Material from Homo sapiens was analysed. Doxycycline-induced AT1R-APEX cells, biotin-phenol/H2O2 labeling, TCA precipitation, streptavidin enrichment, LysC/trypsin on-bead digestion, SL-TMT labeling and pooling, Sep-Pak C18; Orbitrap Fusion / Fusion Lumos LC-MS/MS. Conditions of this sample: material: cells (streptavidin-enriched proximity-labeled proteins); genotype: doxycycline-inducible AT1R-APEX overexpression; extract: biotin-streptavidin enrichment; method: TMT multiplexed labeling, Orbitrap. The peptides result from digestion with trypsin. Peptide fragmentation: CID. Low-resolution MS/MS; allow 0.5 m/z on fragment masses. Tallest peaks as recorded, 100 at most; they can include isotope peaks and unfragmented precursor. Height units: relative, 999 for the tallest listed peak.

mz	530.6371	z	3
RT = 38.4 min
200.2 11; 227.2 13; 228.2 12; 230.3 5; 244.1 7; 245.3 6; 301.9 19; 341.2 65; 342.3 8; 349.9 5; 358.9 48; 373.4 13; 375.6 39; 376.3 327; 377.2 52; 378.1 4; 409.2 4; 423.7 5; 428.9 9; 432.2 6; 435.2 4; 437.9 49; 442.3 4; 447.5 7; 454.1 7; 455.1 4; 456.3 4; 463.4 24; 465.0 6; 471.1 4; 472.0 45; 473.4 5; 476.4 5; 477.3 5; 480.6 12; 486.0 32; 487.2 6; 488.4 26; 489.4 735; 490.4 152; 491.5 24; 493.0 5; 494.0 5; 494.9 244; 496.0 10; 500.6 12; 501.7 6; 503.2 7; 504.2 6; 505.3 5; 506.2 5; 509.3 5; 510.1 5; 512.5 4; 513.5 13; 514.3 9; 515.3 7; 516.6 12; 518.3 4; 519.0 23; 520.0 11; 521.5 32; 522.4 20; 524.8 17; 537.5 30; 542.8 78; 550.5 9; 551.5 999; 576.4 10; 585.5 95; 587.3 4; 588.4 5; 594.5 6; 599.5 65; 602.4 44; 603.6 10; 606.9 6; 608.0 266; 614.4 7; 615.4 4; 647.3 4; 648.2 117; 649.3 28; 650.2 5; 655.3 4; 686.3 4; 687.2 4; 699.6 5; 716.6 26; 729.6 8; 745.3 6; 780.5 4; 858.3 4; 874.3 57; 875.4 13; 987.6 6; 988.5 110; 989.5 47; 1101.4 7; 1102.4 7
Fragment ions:
mz,ion
376.3,y1
489.4,y2
602.4,y3
358.9,y4^2+
472.0,y6^2+
648.2,b4
874.3,b6
437.9,b6^2+
988.5,b7
494.9,b7^2+
551.5,b8^2+
608.0,b9^2+
585.5,y3-NH3
377.2,y1 13C
490.4,y2 13C
649.3,b4 13C
875.4,b6 13C
989.5,b7 13C
Suggested sequence: [+229.1629]-MATDPENIIK[+229.1629]
Posterior probability: 0.99
Alternatives: none close
Modifications: a TMT 6/10/11-plex tag on the N-terminus and a TMT 6/10/11-plex tag on K10
Calculated mass: 1588.8900 Da
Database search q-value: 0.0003
Observed mass: 1588.889 Da
Residues whose order the peaks leave open: M1-D4, P5-E6